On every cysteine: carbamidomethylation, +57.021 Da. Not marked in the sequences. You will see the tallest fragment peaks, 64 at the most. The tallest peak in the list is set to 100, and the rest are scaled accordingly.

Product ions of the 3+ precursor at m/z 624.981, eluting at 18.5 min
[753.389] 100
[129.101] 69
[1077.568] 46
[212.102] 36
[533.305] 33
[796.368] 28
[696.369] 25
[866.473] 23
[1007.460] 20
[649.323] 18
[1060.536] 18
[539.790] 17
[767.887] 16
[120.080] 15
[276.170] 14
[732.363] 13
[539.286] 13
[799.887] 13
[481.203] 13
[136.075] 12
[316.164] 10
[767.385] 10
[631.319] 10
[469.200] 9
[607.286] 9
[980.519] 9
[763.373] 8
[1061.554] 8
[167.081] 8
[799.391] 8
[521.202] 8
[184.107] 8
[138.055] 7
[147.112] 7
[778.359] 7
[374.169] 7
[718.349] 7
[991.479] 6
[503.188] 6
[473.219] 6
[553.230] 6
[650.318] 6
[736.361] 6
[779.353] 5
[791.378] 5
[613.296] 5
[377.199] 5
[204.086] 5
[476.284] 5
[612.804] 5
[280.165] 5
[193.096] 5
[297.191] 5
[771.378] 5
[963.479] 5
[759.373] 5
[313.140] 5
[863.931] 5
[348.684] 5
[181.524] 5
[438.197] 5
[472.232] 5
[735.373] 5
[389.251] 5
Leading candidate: FKGTNTM[+15.9949]PNIGYGSNKK
Assignment confidence: high, 99%
Next best: none in contention
Formula: C81H129N23O26S | Monoisotopic mass: 1871.9200 Da | Backbone bonds with an ion: 11 of 16 | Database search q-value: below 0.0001 | Taxon: Toxoplasma gondii
Annotated peaks:
* 120.080 = immonium F
* 129.101 = y1-H2O
* 136.075 = immonium Y
* 147.112 = y1
* 184.107 = internal PN-CO
* 212.102 = internal PN
* 276.170 = b2
* 316.164 = b3-NH3
* 348.684 = y6 2+
* 374.169 = internal GTNT
* 377.199 = y7 2+
* 389.251 = y3
* 476.284 = y4
* 533.305 = y5
* 539.286 = y10 2+
* 539.790 = y10 2+ 13C
* 612.804 = y11 2+
* 631.319 = b6-H2O
* 649.323 = b6
* 696.369 = y6
* 732.363 = b7-CH4SO
* 735.373 = y7-H2O
* 736.361 = y7-NH3
* 753.389 = y7
* 767.385 = y15-CH4SO 2+
* 767.887 = y15-CH4SO 2+ 13C
* 778.359 = b7-H2O
* 796.368 = b7
* 799.391 = y15 2+
* 799.887 = y15 2+ 13C
* 866.473 = y8
* 963.479 = y9-NH3
* 980.519 = y9
* 1007.460 = b9
* 1060.536 = y10-NH3
* 1077.568 = y10

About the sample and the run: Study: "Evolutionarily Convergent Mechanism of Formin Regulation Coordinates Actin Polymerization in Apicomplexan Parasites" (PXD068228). Sample origin: Toxoplasma gondii ME49. Recorded for this sample: strain: ME49; extract: in-gel tryptic digest. The peptides result from digestion with trypsin. The instrument was Orbitrap Eclipse.